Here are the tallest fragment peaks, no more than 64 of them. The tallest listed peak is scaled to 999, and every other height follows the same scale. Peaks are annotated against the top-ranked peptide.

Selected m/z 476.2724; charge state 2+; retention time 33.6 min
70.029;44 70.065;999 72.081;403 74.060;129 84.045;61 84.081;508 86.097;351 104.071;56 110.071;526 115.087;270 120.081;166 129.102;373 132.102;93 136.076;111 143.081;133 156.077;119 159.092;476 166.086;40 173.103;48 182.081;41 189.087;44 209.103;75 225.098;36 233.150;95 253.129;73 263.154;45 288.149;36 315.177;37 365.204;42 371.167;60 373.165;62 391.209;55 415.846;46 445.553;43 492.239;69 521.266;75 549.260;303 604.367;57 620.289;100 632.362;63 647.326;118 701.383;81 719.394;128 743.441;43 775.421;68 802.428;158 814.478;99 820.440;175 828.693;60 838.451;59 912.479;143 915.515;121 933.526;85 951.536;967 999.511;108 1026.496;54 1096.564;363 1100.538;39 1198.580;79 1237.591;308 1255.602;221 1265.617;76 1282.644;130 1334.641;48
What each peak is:
mz,ion
132.10,y1
233.15,y2
743.44,y7
814.48,y8
209.10,b2
365.20,b3
632.36,b6
719.39,b7
820.44,b8
701.38,b7-H2O
802.43,b8-H2O
604.37,a6
951.54,precursor
70.07,immonium P
74.06,immonium T
86.10,immonium L/I
110.07,immonium H
Possible sequences:
  HARPGLSTL, 0.99
Theoretical neutral mass: 950.5298 Da | Error: +0.5 ppm | Protein match: RRP12-like protein (RRP12, Q5JTH9) | Residues: 354-362 | Organism: Homo sapiens | Neutral mass: 950.530 Da | Order not fixed by the main ion series: P4-L6

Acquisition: The study covers Homo sapiens and Human immunodeficiency virus 1. Experimental condition: strain: CD4.221-C*12:02; material: B lymphoblastoid cells; treatment: HIV-1 NL4-3 PolV472A infection; genotype: virus Pol V472A mutant; time: 3 days post infection; extract: HLA class I peptides (W6/32 immunoprecipitation); fraction: odd fraction pool. Which protease was used? None; the peptides were measured undigested. Instrument = Q Exactive HF.